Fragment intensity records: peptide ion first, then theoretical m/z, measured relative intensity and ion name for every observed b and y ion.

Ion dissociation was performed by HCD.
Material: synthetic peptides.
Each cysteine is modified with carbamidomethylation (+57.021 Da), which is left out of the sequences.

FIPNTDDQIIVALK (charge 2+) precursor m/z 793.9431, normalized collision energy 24
<peaks>
147.113 : 8 <y1>
260.197 : 8 <y2>
261.160 : 29 <b2>
331.234 : 17 <y3>
358.213 : 1 <b3>
430.302 : 12 <y4>
543.386 : 8 <y5>
558.319 : 1 <y10++>
573.303 : 1 <b5>
615.340 : 3 <y11++>
656.471 : 5 <y6>
663.867 : 999 <y12++>
720.409 : 10 <y13++>
784.529 : 9 <y7>
899.556 : 9 <y8>
1014.583 : 11 <y9>
1044.500 : 1 <b9>
1115.631 : 25 <y10>
1157.584 : 1 <b10>
1229.674 : 12 <y11>
1256.652 : 1 <b11>
1326.726 : 78 <y12>
</peaks>

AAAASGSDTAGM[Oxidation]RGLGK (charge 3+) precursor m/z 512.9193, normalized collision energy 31
<peaks>
143.081 : 504 <b2>
147.113 : 79 <y1>
204.134 : 74 <y2>
214.119 : 306 <b3>
285.156 : 55 <b4>
374.240 : 38 <y4>
403.221 : 19 <y8++>
429.209 : 19 <b6>
453.745 : 47 <y9++>
511.258 : 30 <y10++>
554.774 : 98 <y11++>
582.259 : 32 <b13++>
583.285 : 394 <y12++>
626.801 : 999 <y13++>
662.320 : 688 <y14++>
697.838 : 877 <y15++>
733.357 : 107 <y16++>
734.398 : 88 <y7>
805.435 : 30 <y8>
906.483 : 50 <y9>
1021.510 : 26 <y10>
</peaks>

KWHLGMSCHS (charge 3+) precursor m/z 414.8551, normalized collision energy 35
<peaks>
106.050 : 366 <y1>
226.624 : 122 <b3++>
243.109 : 999 <y2>
245.589 : 28 <y4++>
283.166 : 37 <b4++>
311.110 : 21 <y5++>
311.677 : 145 <b5++>
315.182 : 133 <b2>
377.197 : 52 <b6++>
403.139 : 306 <y3>
420.713 : 87 <b7++>
452.240 : 887 <b3>
464.692 : 221 <y8++>
490.171 : 674 <y4>
557.732 : 114 <y9++>
621.212 : 227 <y5>
622.346 : 52 <b5>
678.233 : 789 <y6>
791.317 : 259 <y7>
840.419 : 23 <b7>
928.376 : 34 <y8>
</peaks>

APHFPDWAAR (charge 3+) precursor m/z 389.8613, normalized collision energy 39
<peaks>
169.097 : 85 <b2>
175.119 : 999 <y1>
246.156 : 417 <y2>
306.156 : 276 <b3>
317.193 : 737 <y3>
453.224 : 179 <b4>
503.272 : 446 <y4>
618.299 : 66 <y5>
715.352 : 141 <y6>
862.421 : 95 <y7>
</peaks>

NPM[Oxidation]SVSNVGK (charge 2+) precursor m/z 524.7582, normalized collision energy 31
<peaks>
147.113 : 141 <y1>
204.134 : 243 <y2>
212.103 : 70 <b2>
303.203 : 76 <y3>
359.138 : 39 <b3>
419.210 : 39 <y8++>
467.737 : 999 <y9++>
504.278 : 278 <y5>
603.346 : 85 <y6>
632.271 : 31 <b6>
690.378 : 267 <y7>
837.413 : 133 <y8>
845.382 : 14 <b8>
</peaks>

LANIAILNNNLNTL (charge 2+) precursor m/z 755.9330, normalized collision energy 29
<peaks>
132.102 : 240 <y1>
185.128 : 435 <b2>
233.150 : 437 <y2>
299.171 : 999 <b3>
347.193 : 95 <y3>
412.255 : 519 <b4>
483.293 : 724 <b5>
596.377 : 310 <b6>
802.405 : 67 <y7>
823.504 : 53 <b8>
915.489 : 147 <y8>
1028.573 : 47 <y9>
1051.589 : 57 <b10>
1164.674 : 82 <b11>
</peaks>

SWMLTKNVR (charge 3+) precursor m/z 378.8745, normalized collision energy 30
<peaks>
175.119 : 183 <y1>
258.666 : 19 <y4++>
274.119 : 234 <b2>
274.187 : 76 <y2>
309.190 : 231 <y5++>
365.732 : 254 <y6++>
388.230 : 293 <y3>
431.252 : 459 <y7++>
516.325 : 313 <y4>
524.292 : 22 <y8++>
617.373 : 999 <y5>
730.457 : 448 <y6>
861.497 : 73 <y7>
</peaks>

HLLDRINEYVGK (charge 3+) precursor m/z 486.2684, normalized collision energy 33
<peaks>
147.113 : 278 <y1>
204.134 : 667 <y2>
251.150 : 547 <b2>
303.203 : 151 <y3>
318.185 : 44 <b5++>
364.234 : 34 <b3>
374.727 : 12 <b6++>
431.748 : 104 <b7++>
466.266 : 59 <y4>
479.261 : 48 <b4>
489.772 : 69 <y8++>
496.270 : 999 <b8++>
547.285 : 49 <y9++>
577.801 : 673 <b9++>
595.309 : 50 <y5>
603.828 : 518 <y10++>
627.336 : 98 <b10++>
635.362 : 12 <b5>
655.846 : 73 <b11++>
660.370 : 444 <y11++>
709.352 : 25 <y6>
862.489 : 27 <b7>
991.532 : 207 <b8>
1154.595 : 148 <b9>
</peaks>

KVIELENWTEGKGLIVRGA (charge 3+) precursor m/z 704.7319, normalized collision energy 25
<peaks>
147.076 : 8 <y2>
228.171 : 224 <b2>
303.178 : 48 <y3>
341.255 : 118 <b3>
402.246 : 59 <y4>
407.269 : 62 <y8++>
435.780 : 149 <y9++>
470.297 : 66 <b4>
500.301 : 53 <y10++>
515.330 : 110 <y5>
550.825 : 68 <y11++>
557.301 : 18 <b9++>
583.381 : 65 <b5>
628.414 : 45 <y6>
643.864 : 53 <y12++>
685.436 : 499 <y7>
700.886 : 170 <y13++>
712.424 : 49 <b6>
714.380 : 39 <b12++>
742.891 : 48 <b13++>
765.407 : 187 <y14++>
799.433 : 42 <b14++>
813.531 : 27 <y8>
821.949 : 296 <y15++>
826.467 : 47 <b7>
855.975 : 21 <b15++>
870.552 : 107 <y9>
886.471 : 389 <y16++>
943.013 : 999 <y17++>
992.547 : 437 <y18++>
999.595 : 58 <y10>
1012.546 : 36 <b8>
1100.642 : 58 <y11>
1113.594 : 27 <b9>
1242.636 : 41 <b10>
1299.658 : 14 <b11>
</peaks>

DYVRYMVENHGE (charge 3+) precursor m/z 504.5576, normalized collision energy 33
<peaks>
148.060 : 999 <y1>
205.082 : 31 <y2>
267.637 : 33 <b4++>
279.098 : 112 <b2>
342.141 : 174 <y3>
349.169 : 23 <b5++>
456.184 : 100 <y4>
534.267 : 154 <b4>
567.753 : 89 <y9++>
585.226 : 111 <y5>
617.288 : 415 <y10++>
684.295 : 129 <y6>
697.330 : 158 <b5>
698.819 : 29 <y11++>
815.335 : 34 <y7>
828.371 : 108 <b6>
</peaks>

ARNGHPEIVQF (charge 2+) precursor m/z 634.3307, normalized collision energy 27
<peaks>
166.086 : 422 <y1>
294.145 : 283 <y2>
381.686 : 621 <b7++>
393.213 : 143 <y3>
438.228 : 999 <b8++>
487.762 : 861 <b9++>
536.269 : 769 <b5>
551.791 : 869 <b10++>
732.393 : 200 <y6>
762.364 : 239 <b7>
875.448 : 344 <b8>
974.517 : 617 <b9>
</peaks>